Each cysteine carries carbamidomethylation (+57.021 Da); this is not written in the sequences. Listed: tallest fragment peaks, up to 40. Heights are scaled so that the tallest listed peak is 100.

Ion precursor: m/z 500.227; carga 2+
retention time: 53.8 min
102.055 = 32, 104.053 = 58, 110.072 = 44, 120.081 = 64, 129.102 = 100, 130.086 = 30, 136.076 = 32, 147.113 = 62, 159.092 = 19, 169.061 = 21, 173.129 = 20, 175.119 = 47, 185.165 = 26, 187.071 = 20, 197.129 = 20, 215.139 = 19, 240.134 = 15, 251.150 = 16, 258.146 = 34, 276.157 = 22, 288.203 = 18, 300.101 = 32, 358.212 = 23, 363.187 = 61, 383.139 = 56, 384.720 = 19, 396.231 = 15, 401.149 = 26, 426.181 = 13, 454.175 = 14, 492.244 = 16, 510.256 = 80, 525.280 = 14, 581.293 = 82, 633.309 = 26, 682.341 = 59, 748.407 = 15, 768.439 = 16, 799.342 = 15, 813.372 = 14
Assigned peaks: 102.055 is a1, 104.053 is immonium M, 120.081 is immonium F, 129.102 is y1-H2O, 130.086 is y1-NH3, 147.113 is y1, 169.061 is b2-H2O, 187.071 is b2, 258.146 is y2-H2O, 276.157 is y2, 300.101 is b3-H2O, 363.187 is y3, 401.149 is b4-H2O, 492.244 is y4-H2O, 510.256 is y4, 581.293 is y5, 682.341 is y6
Assignment: EGMTAFSEK - 99%
Theoretical neutral mass: 998.4379 Da; Intensity explained: 61%; Bond coverage: 7 of 8; Measured neutral mass: 998.439 Da; Order taken from the database: E1-G2

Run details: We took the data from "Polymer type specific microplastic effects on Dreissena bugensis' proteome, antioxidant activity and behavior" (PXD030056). Sample: Dreissena rostriformis bugensis. Recorded for this sample: material: digestive gland. The proteins underwent trypsin digestion. Analysis was carried out on Q Exactive HF-X.